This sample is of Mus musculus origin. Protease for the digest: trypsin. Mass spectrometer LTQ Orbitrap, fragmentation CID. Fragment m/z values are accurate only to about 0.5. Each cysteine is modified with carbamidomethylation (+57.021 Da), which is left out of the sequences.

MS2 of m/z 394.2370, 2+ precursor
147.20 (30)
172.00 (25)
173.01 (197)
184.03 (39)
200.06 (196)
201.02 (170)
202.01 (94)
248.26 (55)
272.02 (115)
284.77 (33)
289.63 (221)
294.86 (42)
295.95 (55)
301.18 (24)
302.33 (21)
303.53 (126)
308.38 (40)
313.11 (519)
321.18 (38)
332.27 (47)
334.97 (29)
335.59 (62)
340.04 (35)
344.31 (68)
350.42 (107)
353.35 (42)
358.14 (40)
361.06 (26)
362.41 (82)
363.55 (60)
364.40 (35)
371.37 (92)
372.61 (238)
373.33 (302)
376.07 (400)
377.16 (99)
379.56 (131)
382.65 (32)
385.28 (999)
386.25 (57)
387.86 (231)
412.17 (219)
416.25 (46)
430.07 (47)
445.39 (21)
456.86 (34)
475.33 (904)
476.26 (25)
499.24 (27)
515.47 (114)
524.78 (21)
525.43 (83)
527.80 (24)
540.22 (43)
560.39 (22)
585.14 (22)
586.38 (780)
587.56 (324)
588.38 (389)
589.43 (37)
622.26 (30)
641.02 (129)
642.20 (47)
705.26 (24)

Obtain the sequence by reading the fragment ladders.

The neutral mass of the precursor (m/z 394.2370, 2+) is 786.459 Da.

Beginning at water plus a proton (19.018), read the y ions from the C-terminus:
y1 147.20: +128.18 = K/Q
y2 248.26: +101.06 = T
y3 376.07: +127.81 = K/Q
y4 475.33: +99.26 = V
y5 588.38: +113.05 = L/I
How far from the last y ion to MH+? 199.09 = possibly A + K/Q (order not shown)

For the b series, read from the N-terminus and start from a proton (1.007):
b2 200.06: +199.05 = possibly A + K/Q (order not shown)
b3 313.11: +113.05 = L/I
b4 412.17: +99.06 = V
b5 540.22: +128.05 = K/Q
From the final b ion to the full peptide (MH+, water subtracted): 229.24 = possibly D + N, or K/Q + T (order not shown)

The steps fix {199.05}LV(K/Q)T(K/Q), where a mass stands for residues that they leave open. Any L could be I.

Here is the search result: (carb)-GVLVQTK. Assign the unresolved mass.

199.05 = (carb)-GV (calculated 199.096)
Calculated mass 786.460 Da; observed 786.459 Da.

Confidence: probable, 85%
Peak assignments:
147.20: y1
248.26: y2
376.07: y3
475.33: y4
588.38: y5
200.06: b2
313.11: b3
412.17: b4
540.22: b5
358.14: y3-H2O
172.00: a2
385.28: precursor-H2O 2+
377.16: y3 iso1
476.26: y4 iso1
589.43: y5 iso1